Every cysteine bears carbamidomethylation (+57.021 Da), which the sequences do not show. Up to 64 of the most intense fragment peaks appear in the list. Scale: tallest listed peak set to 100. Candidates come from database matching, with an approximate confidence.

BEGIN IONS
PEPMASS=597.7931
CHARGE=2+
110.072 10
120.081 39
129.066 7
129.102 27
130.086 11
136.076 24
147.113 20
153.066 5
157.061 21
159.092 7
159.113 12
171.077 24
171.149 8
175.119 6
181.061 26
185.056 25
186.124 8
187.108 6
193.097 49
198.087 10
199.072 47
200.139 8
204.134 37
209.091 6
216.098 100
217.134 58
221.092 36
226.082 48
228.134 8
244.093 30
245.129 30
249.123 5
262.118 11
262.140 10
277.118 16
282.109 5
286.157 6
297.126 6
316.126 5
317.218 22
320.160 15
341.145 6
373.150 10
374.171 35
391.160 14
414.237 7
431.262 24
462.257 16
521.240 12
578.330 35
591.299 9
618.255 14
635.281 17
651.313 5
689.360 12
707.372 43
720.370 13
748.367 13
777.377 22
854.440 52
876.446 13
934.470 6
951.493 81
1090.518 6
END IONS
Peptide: NEPFEFNLGK - secure, 99%
Modifications: none; Mass error: -0.0 ppm; Intensity explained: 65%; Order not fixed by the main ion series: N1-E2
Marked peaks:
120.081	imm F
129.102	y1-H2O
130.086	y1-NH3
147.113	y1
186.124	y2-H2O
187.108	y2-NH3
200.139	int(NL-CO)
204.134	y2
216.098	a2
217.134	int(PF-CO)
226.082	b2-H2O
228.134	int(NL)
244.093	b2
245.129	int(PF)
249.123	int(FE-CO)
262.118	int(FN)
277.118	int(FE)
317.218	y3
341.145	b3
373.150	int(EFN-H2O)
374.171	int(EPF)
391.160	int(EFN)
414.237	y4-NH3
431.262	y4
521.240	int(PFEF)
578.330	y5
635.281	int(PFEFN)
689.360	y6-H2O
707.372	y6
748.367	int(PFEFNL)
854.440	y7
934.470	y8-NH3
951.493	y8

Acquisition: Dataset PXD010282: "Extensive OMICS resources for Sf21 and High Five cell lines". Species in the dataset: Spodoptera frugiperda and Trichoplusia ni. Experimental condition: strain: Sf21; material: cells; extract: tryptic peptides, high pH reversed-phase prefractionated; method: MaxQuant Andromeda peak list, HCD FTMS. The digestion used trypsin. Charge deconvolution was applied to those fragments whose charge was readable.